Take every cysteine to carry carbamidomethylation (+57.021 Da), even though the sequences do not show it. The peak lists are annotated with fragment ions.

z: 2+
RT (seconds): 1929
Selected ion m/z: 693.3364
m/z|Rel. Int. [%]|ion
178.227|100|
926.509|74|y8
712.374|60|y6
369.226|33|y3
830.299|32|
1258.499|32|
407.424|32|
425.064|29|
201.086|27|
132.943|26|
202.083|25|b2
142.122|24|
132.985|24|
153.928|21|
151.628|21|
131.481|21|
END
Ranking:
1. SNEETITQNPPR | 90%
Modified residues: none | Calculated monoisotopic mass: 1384.6583 Da | From protein: Serine repeat antigen 1 (PBANKA_0305100, A0A509AH14) | Measured neutral mass: 1384.658 Da | Order not shown by the fragments: S1-N2, T5-I6, T7-N9, P10-R12

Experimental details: The sample was sourced from Plasmodium berghei ANKA. Sample conditions: strain: ANKA. Digest: trypsin. Instrument used: Orbitrap Fusion Lumos.